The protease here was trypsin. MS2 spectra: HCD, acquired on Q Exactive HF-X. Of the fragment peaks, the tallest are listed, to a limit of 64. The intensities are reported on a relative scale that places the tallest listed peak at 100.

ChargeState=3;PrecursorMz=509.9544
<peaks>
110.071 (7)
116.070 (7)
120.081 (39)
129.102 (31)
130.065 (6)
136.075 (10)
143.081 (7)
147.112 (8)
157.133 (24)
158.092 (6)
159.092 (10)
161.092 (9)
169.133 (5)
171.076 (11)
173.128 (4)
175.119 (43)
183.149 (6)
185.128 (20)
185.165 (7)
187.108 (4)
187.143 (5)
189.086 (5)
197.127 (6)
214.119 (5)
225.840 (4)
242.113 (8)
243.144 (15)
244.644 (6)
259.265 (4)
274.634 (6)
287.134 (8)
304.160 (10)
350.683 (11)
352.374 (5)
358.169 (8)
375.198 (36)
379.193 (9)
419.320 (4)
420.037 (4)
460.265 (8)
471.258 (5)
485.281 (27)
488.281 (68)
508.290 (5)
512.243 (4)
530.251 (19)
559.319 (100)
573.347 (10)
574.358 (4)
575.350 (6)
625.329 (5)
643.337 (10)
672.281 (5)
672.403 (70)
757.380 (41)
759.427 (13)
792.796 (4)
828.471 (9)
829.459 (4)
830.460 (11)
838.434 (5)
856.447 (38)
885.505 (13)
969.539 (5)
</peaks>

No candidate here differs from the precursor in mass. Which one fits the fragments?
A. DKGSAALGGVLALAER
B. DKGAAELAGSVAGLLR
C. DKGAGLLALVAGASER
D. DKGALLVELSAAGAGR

Answer: A, DKGSAALGGVLALAER. Ion types: b and y; matched: 15 for A, 1 for B, 2 for C and 3 for D.

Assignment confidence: secure, 98%
Ions assigned: 559.32 -> y5; 672.40 -> y6; 488.28 -> y4; 175.12 -> y1; 757.38 -> b9; 856.45 -> b10; 375.20 -> y3; 157.13 -> internal-AL-28; 185.13 -> internal-AL; 530.25 -> b6; 885.51 -> y9; 350.68 -> b8^2; 643.34 -> b7; 304.16 -> y2; 379.19 -> b9^2; 287.13 -> y2-17; 358.17 -> y3-17; 143.08 -> internal-AA; 158.09 -> y1-17; 244.64 -> y4^2; 214.12 -> internal-GGV; 471.26 -> y4-17; 625.33 -> b7-18; 969.54 -> b11; 838.43 -> b10-18; 512.24 -> b6-18